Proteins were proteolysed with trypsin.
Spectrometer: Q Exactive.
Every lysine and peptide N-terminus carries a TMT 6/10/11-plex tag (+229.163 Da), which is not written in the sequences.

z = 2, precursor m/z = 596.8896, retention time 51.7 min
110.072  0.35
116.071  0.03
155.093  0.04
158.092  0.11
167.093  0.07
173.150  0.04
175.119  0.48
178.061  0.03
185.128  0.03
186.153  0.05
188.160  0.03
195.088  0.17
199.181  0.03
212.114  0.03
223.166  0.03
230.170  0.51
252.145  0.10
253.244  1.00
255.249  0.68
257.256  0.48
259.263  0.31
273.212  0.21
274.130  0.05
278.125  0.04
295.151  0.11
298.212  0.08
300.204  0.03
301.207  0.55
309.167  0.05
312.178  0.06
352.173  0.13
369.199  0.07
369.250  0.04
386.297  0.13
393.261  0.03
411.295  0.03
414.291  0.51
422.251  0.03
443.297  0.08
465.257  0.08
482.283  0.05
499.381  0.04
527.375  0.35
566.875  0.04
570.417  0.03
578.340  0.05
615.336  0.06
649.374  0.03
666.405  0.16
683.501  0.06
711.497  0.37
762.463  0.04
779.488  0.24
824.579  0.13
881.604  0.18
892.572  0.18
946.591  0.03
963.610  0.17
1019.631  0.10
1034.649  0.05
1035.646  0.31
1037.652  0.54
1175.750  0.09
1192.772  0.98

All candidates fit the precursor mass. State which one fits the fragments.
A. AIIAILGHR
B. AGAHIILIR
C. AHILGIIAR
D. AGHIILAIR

Option: A; peptide: AIIAILGHR.

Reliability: almost certain
Annotated peaks: 1192.772 = parent, 301.207 = b1, 414.291 = b2, 230.170 = cleaved tag, 175.119 = y1, 711.497 = b5, 110.072 = immonium H, 527.375 = b3, 779.488 = y7, 273.212 = a1, 892.572 = y8, 881.604 = b7, 195.088 = GH internal, 666.405 = y6, 824.579 = b6, 386.297 = a2, 352.173 = y3-NH3, 295.151 = y2-NH3, 158.092 = y1-NH3, 298.212 = IIA internal, 465.257 = y4-NH3, 167.093 = GH-CO internal, 369.199 = y3, 683.501 = a5, 312.178 = y2, 482.283 = y4, 578.340 = y5-NH3, 499.381 = a3, 762.463 = y7-NH3, 185.128 = IA internal, 411.295 = IIAI internal, 649.374 = y6-NH3